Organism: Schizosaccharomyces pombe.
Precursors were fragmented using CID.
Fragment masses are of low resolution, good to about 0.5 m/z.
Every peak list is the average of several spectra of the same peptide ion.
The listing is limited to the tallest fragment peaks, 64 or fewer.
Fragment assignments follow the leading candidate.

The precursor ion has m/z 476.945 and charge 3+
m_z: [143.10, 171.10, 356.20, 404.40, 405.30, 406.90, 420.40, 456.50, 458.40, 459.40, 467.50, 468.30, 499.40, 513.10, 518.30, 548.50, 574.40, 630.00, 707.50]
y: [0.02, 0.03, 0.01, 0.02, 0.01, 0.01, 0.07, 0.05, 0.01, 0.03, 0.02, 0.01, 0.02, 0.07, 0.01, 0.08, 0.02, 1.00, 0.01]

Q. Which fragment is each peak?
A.
171.10	b2
404.40	y4
456.50	y9(2+)
518.30	b5
548.50	y11(2+)
574.40	y6
630.00	y12(2+)

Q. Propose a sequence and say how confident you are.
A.
#1 AVYAIVTHGILSGK - 99%

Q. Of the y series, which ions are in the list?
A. y4, y6, y9, y11 and y12.

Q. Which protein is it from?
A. Ribose-phosphate pyrophosphokinase 2 (SPCC1620.06c, O94413), residues 246 to 259.

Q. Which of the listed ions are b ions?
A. b2 and b5.